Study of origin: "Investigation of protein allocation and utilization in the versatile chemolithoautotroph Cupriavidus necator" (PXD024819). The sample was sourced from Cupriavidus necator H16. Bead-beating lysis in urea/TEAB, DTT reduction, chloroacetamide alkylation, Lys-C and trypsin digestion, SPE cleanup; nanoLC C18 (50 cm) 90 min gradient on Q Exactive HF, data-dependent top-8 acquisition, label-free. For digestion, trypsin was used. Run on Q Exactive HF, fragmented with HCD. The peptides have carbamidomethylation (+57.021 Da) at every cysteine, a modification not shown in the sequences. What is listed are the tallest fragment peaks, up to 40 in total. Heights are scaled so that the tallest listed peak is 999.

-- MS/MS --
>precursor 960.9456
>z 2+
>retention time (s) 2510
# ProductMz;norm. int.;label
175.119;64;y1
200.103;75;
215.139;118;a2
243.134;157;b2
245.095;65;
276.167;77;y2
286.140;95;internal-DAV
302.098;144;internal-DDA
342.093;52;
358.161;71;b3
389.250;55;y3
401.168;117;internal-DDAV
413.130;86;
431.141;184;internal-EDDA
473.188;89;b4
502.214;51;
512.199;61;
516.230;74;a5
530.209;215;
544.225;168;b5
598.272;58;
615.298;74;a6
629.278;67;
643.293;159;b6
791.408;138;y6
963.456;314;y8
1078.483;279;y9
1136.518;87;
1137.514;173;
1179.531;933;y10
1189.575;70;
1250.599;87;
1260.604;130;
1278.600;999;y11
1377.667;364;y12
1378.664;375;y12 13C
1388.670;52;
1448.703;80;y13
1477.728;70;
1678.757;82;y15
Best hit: IEDDAVVTDGDCELITR (99%)
Mods: only the fixed ones | Formula: C78H129N21O33S | Protein's organism: Cupriavidus necator